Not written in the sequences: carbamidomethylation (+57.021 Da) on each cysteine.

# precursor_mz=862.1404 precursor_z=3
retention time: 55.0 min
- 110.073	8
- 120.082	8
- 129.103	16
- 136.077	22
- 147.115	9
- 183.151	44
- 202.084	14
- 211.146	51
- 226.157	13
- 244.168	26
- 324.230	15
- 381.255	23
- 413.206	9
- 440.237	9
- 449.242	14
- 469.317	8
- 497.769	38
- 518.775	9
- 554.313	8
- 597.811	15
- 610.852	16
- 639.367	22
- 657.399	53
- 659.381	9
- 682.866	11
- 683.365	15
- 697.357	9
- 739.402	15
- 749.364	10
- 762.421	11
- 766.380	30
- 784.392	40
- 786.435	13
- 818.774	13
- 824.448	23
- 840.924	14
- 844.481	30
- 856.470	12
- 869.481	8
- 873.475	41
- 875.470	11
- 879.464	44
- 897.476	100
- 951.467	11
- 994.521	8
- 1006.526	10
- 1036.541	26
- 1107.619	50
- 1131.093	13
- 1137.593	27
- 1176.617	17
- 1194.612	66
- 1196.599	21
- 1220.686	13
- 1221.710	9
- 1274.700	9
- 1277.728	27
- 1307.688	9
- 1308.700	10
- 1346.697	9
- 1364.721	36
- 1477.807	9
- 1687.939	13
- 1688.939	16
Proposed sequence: PILSDGNSIPIIGLGTYSEPKSTPK
Probability: 50%
Also possible: IPLSDGNSIPIIGLGTYSEPKSTPK 20%; other 30%
These differ by one swap of neighbours.
Precursor neutral mass: 2583.399 Da
Labelled peaks (top candidate): 129.103: y1-H2O, 136.077: immonium Y, 147.115: y1, 183.151: a2, 202.084: internal NS, 211.146: b2, 226.157: y2-H2O, 244.168: y2, 324.230: b3, 381.255: internal PIIG, 518.775: y9++, 597.811: y11++, 657.399: y6, 682.866: y13++, 683.365: y13++ isotope, 697.357: b7, 739.402: y14++, 766.380: b8-H2O, 784.392: b8, 786.435: y7, 844.481: y16++, 856.470: p-NH3+++, 869.481: a9, 873.475: y8, 879.464: b9-H2O, 897.476: b9, 994.521: b10, 1036.541: y9, 1107.619: b11, 1131.093: y22++, 1137.593: y10, 1176.617: y11-H2O, 1194.612: y11, 1220.686: b12, 1277.728: b13, 1307.688: y12, 1308.700: y12 isotope, 1346.697: y13-H2O, 1364.721: y13, 1477.807: y14, 1687.939: y16, 1688.939: y16 isotope

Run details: The sample material stems from Homo sapiens. The protease here was trypsin. MS2 fragmentation method: HCD.